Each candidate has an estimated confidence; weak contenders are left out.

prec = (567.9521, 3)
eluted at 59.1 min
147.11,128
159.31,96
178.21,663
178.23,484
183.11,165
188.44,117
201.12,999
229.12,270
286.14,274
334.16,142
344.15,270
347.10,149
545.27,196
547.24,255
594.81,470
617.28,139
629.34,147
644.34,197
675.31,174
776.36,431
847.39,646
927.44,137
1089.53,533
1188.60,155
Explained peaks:
mz,ion
547.24,y4
675.31,y5
776.36,y6
847.39,y7
1089.53,y8
545.27,y8^2
1188.60,y9
594.81,y9^2
644.34,y10^2
229.12,b2
344.15,b3
201.12,a2
286.14,internal DAV
Sequence: DLDAVVK[GG]ATQEENR
Certainty: almost certain, 99%
Lower-ranked matches: none found
Modified residues: a diglycine remnant of ubiquitin on K7 | Monoisotopic mass: 1700.8329 Da | Error: +0.9 ppm | Matched intensity: 67% | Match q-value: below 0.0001 | Observed mass: 1700.834 Da | Order taken from the database: D1-L2, E11-R14

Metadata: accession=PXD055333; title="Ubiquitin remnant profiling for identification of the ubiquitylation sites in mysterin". This one is from Homo sapiens. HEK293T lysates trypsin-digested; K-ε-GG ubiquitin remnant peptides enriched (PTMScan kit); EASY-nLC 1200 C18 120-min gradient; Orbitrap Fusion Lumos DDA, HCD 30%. The sample: strain: HEK293T; material: cells; genotype: mysterin RING finger mutant (H4014N) overexpression; extract: K-ε-GG ubiquitin remnant peptide enrichment. Protease used: trypsin. Fragmentation: HCD; instrument: Orbitrap Fusion Lumos.